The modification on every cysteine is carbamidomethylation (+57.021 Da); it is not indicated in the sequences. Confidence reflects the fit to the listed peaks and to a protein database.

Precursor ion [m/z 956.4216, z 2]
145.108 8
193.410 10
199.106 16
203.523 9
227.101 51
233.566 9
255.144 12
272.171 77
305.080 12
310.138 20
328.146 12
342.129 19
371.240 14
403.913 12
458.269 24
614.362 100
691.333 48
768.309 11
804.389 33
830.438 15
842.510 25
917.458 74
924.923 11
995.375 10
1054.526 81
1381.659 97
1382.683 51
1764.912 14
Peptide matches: {"[+42.0106]-M[+15.9949]DPEPTEHSTDGVSVPR": 0.99}
Mods: acetylation on the N-terminus and oxidation on M1 | Calculated mass: 1910.8316 Da | Intensity explained: 78% | Bond coverage: 9 of 16 | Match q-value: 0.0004 | Protein: Isoform 2 of Amino acid transporter heavy chain SLC3A2 (Slc3a2, P10852-2) | Location: 1-17 | Taxon: Mus musculus | Observed mass: 1910.829 Da | Order not shown by the fragments: M1-D2, P3-E4, P5-E7, T10-D11, G12-V13, P16-R17
Matched peaks: internal PT at 199.106, internal PE at 227.101, y2-NH3 at 255.144, y2 at 272.171, b2 at 305.080, internal DPE at 342.129, y3 at 371.240, y4 at 458.269, y6 at 614.362, y13++ at 691.333, y15++ at 804.389, y8 at 830.438, y9 at 917.458, b8 at 995.375, y10 at 1054.526, y13 at 1381.659

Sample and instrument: The sample derives from Mus musculus. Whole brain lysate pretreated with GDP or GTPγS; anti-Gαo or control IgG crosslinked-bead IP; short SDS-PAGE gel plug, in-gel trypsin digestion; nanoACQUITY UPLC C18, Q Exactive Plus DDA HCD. Conditions of this sample: material: whole brain lysate immunoprecipitate; treatment: anti-Gαo IP, GDP; dose: 100 µM nucleotide; extract: gel plug in-gel tryptic digest. Protease: trypsin. Spectra were acquired by HCD fragmentation; the instrument was Q Exactive Plus.